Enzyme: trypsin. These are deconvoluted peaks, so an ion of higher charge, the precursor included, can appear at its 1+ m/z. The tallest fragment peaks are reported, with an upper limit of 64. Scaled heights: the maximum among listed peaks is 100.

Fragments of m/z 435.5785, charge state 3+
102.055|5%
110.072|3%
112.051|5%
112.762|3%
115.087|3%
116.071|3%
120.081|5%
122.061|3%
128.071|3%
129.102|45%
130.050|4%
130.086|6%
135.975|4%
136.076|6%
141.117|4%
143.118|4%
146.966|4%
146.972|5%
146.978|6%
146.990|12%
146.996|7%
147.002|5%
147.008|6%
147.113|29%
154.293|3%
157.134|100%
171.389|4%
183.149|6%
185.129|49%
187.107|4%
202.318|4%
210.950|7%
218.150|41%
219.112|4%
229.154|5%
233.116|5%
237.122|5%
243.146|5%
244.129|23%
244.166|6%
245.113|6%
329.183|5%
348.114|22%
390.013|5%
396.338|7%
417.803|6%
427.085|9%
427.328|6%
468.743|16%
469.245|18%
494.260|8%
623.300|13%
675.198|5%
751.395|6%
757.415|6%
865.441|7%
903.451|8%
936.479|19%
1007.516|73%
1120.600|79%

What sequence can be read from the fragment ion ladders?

At charge 3+, a precursor m/z of 435.5785 gives a neutral mass of 1303.714 Da.

y series, C-terminal end first, starting from the mass of water plus a proton (19.018):
y1 147.113: +128.095 = K
y2 218.150: +71.037 = A
y4 494.260: +276.110 = tentatively E + F, order unknown
y5 623.300: +129.040 = E
y6 751.395: +128.095 = K
y7 865.441: +114.046 = N
y8 936.479: +71.038 = A
y9 1007.516: +71.037 = A
y10 1120.600: +113.084 = L/I
Between the last y ion and the whole peptide (MH+): 184.12 = tentatively A + L/I, order unknown

Partial sequence: [gap 184.12]LAANKE[gap 276.110]AK. L stands for leucine or isoleucine, which have the same mass.

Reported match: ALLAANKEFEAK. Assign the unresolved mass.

Gap 184.12 -> AL (184.121)
Gap 276.110 -> FE (276.111)
The whole peptide comes to 1303.714 Da, against 1303.714 measured.

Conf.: 99%
Annotation:
102.055	E immonium
120.081	F immonium
129.102	y1-H2O
130.086	y1-NH3
147.113	y1
157.134	a2
185.129	b2
218.150	y2
243.146	int NK
329.183	y3-H2O
468.743	y8^2+
469.245	y8^2+ isotope
494.260	y4
623.300	y5
751.395	y6
865.441	y7
936.479	y8
1007.516	y9
1120.600	y10